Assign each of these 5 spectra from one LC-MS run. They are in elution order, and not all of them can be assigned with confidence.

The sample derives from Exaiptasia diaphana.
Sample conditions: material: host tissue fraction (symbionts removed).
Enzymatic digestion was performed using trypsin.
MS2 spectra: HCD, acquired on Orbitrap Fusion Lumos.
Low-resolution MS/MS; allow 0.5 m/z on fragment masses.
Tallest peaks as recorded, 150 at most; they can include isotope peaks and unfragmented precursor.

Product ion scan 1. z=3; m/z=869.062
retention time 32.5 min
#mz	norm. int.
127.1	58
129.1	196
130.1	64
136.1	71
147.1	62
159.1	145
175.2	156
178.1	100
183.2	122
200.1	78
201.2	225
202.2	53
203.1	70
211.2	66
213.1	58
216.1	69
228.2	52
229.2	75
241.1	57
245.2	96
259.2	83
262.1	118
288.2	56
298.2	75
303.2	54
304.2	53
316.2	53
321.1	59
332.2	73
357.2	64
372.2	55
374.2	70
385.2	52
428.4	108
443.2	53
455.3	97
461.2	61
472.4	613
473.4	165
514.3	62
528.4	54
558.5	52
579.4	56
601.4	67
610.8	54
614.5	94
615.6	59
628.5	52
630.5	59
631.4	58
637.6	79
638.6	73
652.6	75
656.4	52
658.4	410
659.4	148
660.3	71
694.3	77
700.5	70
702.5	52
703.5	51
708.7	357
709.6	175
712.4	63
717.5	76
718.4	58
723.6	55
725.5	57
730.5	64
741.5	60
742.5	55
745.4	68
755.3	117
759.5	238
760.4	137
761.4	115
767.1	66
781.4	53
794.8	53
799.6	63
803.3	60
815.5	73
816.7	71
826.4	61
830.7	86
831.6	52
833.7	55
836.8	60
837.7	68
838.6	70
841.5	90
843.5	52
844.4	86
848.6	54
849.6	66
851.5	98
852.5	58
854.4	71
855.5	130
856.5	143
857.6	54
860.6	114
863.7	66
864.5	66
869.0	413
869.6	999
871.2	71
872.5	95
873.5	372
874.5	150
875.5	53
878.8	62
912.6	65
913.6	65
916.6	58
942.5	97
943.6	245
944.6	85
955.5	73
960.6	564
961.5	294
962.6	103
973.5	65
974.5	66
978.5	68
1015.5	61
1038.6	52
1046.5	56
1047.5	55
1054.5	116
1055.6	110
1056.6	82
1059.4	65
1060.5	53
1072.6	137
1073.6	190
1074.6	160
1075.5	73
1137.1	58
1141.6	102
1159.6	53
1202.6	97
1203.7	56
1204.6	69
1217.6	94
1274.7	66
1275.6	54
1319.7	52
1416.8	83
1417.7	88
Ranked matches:
* EVSTTH(+57.02)C(+57.02)TVSDEELSNTGEPISR (0.70)
Observed mass: 2604.164 Da
Fragment assignments:
y1: 175.2
a2: 201.2
b2-H2O: 211.2
b2: 229.2
y2-NH3: 245.2
a3: 288.2
b3-H2O: 298.2
b3: 316.2
y4-NH3: 455.3
y4: 472.4
y4 isotope: 473.4
y5: 601.4
y6: 658.4
y6 isotope: 659.4
b12 2+: 702.5
b6: 712.4
y7-H2O: 741.5
y7: 759.5
y7 isotope: 760.4
b13 2+: 767.1
b7-H2O: 854.4
y8-NH3: 856.5
y8-NH3 isotope: 857.6
b7: 872.5
y8: 873.5
y8 isotope: 874.5
y9-H2O: 942.5
b8-H2O: 955.5
y9: 960.6
y9 isotope: 961.5
b8: 973.5
b17 2+: 974.5
b9-H2O: 1054.5
b9: 1072.6
y10: 1073.6
y10 isotope: 1074.6
b10: 1159.6
y11: 1202.6
y11 isotope: 1203.7
b11: 1274.7
b11 isotope: 1275.6

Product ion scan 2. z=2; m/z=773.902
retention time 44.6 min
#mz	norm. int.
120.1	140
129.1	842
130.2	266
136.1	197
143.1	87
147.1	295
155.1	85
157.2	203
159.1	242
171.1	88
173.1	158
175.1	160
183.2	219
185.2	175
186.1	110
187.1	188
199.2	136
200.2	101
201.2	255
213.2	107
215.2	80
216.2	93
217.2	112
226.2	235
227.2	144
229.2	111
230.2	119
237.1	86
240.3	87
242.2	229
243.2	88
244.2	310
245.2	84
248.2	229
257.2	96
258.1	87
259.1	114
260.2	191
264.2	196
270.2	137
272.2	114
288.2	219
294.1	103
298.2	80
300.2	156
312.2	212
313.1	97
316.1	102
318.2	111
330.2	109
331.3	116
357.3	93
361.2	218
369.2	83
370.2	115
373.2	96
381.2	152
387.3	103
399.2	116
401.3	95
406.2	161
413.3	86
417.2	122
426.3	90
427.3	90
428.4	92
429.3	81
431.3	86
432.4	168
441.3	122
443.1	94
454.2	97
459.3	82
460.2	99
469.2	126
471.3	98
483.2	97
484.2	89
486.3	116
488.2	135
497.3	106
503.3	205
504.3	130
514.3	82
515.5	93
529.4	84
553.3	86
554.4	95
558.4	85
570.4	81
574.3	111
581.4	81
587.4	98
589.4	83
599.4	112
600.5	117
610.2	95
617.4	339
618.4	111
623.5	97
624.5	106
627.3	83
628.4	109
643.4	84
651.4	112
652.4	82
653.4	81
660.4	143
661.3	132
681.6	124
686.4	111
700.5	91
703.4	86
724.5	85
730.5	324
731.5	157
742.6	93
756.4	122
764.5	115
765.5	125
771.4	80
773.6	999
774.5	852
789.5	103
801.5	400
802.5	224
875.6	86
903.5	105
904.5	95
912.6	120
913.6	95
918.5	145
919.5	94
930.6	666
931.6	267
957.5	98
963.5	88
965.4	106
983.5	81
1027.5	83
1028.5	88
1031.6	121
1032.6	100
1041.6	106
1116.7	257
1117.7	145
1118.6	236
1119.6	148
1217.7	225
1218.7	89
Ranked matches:
* LSETE(+57.02)EALNAALTK (0.65)
Observed mass: 1545.789 Da
Fragment assignments:
y1-H2O: 129.1
y1: 147.1
a2: 173.1
b2-H2O: 183.2
b2: 201.2
y2-H2O: 230.2
y2: 248.2
b3-H2O: 312.2
b3: 330.2
y3: 361.2
b4-H2O: 413.3
b4: 431.3
y4: 432.4
y5: 503.3
y6-H2O or b5-H2O: 599.4
y6: 617.4
y6 isotope: 618.4
y7: 730.5
y7 isotope: 731.5
y8: 801.5
y8 isotope: 802.5
y9: 930.6
y9 isotope: 931.6
b9-NH3: 1027.5
y10: 1116.7
y10 isotope: 1117.7
y11: 1217.7
y11 isotope: 1218.7

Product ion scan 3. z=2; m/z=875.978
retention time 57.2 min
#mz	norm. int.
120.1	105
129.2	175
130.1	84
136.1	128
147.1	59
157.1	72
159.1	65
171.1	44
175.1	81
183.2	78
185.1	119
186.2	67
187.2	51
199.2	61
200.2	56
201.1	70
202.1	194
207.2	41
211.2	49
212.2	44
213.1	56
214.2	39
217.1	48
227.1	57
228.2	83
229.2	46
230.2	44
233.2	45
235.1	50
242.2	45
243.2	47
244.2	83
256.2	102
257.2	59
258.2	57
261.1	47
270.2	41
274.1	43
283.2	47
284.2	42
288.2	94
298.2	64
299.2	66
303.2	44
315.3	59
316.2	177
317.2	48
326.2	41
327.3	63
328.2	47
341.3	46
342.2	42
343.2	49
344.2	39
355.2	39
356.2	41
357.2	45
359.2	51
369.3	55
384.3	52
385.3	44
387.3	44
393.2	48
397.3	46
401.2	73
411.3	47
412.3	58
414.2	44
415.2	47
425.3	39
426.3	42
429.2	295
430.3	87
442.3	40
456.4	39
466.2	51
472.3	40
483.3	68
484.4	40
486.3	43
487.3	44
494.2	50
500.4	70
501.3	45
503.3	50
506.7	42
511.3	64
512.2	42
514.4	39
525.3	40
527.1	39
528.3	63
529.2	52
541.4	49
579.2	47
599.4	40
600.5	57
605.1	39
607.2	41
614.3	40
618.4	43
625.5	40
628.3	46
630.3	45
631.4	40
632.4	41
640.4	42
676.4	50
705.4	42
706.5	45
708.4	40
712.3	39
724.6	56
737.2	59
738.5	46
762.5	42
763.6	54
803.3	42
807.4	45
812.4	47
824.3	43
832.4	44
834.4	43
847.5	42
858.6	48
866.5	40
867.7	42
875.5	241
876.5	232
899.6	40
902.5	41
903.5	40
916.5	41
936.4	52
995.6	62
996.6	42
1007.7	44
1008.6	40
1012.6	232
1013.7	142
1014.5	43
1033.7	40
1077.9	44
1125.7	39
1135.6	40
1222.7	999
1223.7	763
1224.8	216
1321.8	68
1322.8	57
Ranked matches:
* NSNLVPIPSVEQISPR with an M+1 precursor (0.99)
Matched intensity: 39%; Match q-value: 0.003; From protein: Metallo-beta-lactamase domain-containing protein (A0A913XLC2); Species: Exaiptasia diaphana; Observed mass: 1749.941 Da (M+1 peak); Order taken from the database: N1-S2, P8-E11, S14-P15
Fragment assignments:
y1-H2O: 157.1
y1: 175.1
b2-NH3: 185.1
b2: 202.1
a3: 288.2
b3-H2O: 298.2
b3-NH3: 299.2
b3: 316.2
y3: 359.2
a4: 401.2
b4-H2O: 411.3
b4: 429.2
b4 isotope: 430.3
y4: 472.3
a5: 500.4
b5-NH3: 511.3
b5: 528.3
y5: 600.5
b6: 625.5
b7: 738.5
y9-NH3: 995.6
y9-NH3 isotope: 996.6
y9: 1012.6
y9 isotope: 1013.7
y10: 1125.7
y11: 1222.7
y11 isotope: 1223.7
y12: 1321.8
y12 isotope: 1322.8

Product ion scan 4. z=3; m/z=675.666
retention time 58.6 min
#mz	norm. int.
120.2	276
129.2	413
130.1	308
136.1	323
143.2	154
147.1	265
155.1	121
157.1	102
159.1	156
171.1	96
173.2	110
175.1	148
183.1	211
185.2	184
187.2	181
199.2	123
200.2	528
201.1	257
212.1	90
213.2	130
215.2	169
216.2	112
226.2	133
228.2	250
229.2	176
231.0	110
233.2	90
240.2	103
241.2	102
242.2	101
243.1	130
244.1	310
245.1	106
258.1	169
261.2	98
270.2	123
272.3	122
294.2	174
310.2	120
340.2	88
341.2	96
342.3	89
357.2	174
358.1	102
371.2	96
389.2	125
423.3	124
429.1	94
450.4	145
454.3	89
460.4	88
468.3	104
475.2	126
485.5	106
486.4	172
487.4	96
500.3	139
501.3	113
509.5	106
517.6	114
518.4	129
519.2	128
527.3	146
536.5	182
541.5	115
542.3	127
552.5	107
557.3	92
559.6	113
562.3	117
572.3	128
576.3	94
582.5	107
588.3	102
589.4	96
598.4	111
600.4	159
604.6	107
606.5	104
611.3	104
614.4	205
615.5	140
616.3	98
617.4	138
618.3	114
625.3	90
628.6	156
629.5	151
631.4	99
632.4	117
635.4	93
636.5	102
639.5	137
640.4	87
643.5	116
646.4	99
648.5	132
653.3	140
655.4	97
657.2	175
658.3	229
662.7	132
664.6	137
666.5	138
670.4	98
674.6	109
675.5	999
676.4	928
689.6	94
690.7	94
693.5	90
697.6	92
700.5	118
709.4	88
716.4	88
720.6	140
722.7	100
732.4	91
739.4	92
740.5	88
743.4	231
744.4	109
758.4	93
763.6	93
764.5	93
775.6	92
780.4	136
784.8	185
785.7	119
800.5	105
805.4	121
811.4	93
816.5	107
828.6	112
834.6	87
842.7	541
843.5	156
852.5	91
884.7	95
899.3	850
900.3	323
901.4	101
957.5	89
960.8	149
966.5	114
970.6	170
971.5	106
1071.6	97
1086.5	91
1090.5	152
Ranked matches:
* NLIDETRTDLAETEEFK with an M+1 precursor (0.95)
Matched intensity: 18%; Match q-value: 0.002; From protein: Tubulin-specific chaperone A (A0A913X1I7); Species: Exaiptasia diaphana; Observed mass: 2023.976 Da (M+1 peak); Order taken from the database: N1-L2, D4-E5, T6-T8, L10-E12, T13-E14
Fragment assignments:
Imm-F: 120.2
y1-H2O: 129.2
y1: 147.1
a2: 200.2
b2: 228.2
y2: 294.2
b3: 341.2
y3: 423.3
y9 2+: 541.5
y5: 653.3
y12 2+: 720.6
y14 2+: 842.7
y15 2+: 899.3
y8: 966.5

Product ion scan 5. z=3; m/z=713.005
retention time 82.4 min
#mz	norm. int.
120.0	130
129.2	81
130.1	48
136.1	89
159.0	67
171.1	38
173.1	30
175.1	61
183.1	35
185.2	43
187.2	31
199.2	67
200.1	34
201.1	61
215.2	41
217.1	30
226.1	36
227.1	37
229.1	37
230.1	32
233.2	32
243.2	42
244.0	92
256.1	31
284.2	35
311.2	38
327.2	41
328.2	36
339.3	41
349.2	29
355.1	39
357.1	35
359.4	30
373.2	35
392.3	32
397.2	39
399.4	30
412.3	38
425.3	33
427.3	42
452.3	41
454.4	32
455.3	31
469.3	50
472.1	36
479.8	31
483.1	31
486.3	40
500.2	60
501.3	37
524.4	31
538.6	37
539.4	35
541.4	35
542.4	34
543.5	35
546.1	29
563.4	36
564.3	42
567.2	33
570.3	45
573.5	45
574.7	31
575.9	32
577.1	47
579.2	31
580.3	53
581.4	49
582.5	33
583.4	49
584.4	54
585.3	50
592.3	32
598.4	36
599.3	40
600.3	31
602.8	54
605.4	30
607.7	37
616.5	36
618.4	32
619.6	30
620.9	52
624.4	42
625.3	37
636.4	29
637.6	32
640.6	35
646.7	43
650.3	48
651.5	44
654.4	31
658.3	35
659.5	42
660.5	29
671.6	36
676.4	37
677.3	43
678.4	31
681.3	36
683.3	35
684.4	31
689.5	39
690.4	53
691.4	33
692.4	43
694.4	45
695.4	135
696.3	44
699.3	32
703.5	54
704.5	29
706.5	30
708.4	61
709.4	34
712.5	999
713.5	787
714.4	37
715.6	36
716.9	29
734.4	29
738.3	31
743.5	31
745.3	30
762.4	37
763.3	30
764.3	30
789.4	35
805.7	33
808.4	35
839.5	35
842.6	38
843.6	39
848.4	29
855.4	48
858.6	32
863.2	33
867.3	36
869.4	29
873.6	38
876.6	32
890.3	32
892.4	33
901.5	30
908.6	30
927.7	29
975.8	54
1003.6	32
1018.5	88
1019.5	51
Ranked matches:
* ENLESGDLLM(+15.99)YFQELYR with an M+1 precursor (0.99)
Matched intensity: 11%; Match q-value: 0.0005; Observed mass: 2135.993 Da (M+1 peak); Order taken from the database: E1-N2, E4-D7, L15-Y16
Fragment assignments:
Imm-F: 120.0
Imm-Y: 136.1
y1: 175.1
b2: 244.0
b3: 357.1
y4: 580.3
y8 2+: 583.4
y5: 708.4
y5 isotope: 709.4
b7: 745.3
b14 2+: 843.6
y6: 855.4
y7: 1018.5
y7 isotope: 1019.5